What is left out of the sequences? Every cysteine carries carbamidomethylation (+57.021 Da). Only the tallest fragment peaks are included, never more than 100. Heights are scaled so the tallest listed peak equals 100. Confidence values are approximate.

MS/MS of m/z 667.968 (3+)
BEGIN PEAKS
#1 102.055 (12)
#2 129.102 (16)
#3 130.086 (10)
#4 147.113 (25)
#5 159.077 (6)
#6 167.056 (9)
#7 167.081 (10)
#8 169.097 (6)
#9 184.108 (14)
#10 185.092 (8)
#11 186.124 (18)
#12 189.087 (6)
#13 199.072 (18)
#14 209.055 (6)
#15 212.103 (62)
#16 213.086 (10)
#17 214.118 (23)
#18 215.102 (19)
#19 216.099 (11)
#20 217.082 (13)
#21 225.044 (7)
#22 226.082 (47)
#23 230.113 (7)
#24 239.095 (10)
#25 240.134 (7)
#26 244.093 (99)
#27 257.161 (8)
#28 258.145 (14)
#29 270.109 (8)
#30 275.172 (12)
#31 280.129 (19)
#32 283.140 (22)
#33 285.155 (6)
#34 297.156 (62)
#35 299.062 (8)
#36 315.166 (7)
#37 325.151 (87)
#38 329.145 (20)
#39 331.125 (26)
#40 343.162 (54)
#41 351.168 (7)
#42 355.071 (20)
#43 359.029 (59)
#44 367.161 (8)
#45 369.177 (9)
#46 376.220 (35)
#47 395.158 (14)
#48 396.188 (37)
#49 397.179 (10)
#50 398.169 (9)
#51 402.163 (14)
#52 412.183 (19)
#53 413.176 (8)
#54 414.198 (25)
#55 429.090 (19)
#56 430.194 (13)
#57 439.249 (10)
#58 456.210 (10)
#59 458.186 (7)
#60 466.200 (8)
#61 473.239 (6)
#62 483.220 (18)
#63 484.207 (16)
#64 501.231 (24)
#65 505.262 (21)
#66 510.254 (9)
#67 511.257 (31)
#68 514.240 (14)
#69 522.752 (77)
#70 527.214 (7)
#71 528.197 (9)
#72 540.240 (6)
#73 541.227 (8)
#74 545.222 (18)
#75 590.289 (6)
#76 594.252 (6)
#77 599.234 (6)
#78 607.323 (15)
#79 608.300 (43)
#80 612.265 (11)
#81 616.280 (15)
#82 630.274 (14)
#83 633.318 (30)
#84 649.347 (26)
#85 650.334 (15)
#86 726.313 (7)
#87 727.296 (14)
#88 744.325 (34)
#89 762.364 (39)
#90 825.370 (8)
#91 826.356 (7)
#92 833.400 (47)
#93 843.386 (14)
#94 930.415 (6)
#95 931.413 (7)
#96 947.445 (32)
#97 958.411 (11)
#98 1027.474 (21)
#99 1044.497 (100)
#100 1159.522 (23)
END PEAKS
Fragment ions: 1044.497 = y9; 244.093 = b2; 325.151 = b3-H2O; 522.752 = y9++; 212.103 = internal-PN; 343.162 = b3; 226.082 = b2-H2O; 833.400 = y7; 762.364 = y6; 396.188 = b4-H2O; 376.220 = y3; 947.445 = y8; 633.318 = y5; 331.125 = internal-SEN; 147.113 = y1; 414.198 = b4; 501.231 = b5; 1159.522 = y10; 214.118 = internal-NV; 283.140 = internal-PNA; 505.262 = y4; 1027.474 = y9-NH3; 329.145 = internal-NVD; 412.183 = internal-PNAE; 215.102 = internal-VD; 186.124 = internal-NV-CO; 483.220 = b5-H2O; 199.072 = internal-SE-H2O; 484.207 = b5-NH3; 129.102 = y1-H2O; 727.296 = b7-NH3; 184.108 = internal-PN-CO; 258.145 = y2-NH3; 843.386 = b8; 402.163 = internal-ASEN; 514.240 = y9-NH3++; 630.274 = b6; 217.082 = internal-SE; 430.194 = internal-SENV; 275.172 = y2; 102.055 = a1; 612.265 = b6-H2O; 958.411 = b9; 216.099 = a2; 130.086 = y1-NH3; 213.086 = internal-DP; 398.169 = internal-DPNA; 185.092 = internal-DP-CO; 257.161 = y2-H2O; 825.370 = b8-H2O; 726.313 = b7-H2O; 230.113 = internal-TQ; 315.166 = a3; 458.186 = internal-ENVD; 826.356 = b8-NH3; 931.413 = y8-NH3 isotope; 189.087 = internal-SE-CO; 473.239 = a5; 930.415 = y8-NH3; 159.077 = internal-AS; 285.155 = internal-NVA; 540.240 = internal-PNAEQ
Leading candidate: ENVASENVDPNAEQETQK (0.99)
Mods: none | Monoisotopic mass: 2000.8923 Da | Neutral mass: 2000.882 Da | Stretches of unproven order: E1-N2, N7-V8

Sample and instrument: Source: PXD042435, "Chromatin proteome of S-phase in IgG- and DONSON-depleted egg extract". Sampled organism(s): Xenopus laevis. Sample conditions: material: egg extract replicating chromatin; fraction: band 09. Protease for the digest: trypsin. MS instrument: Orbitrap Fusion Lumos.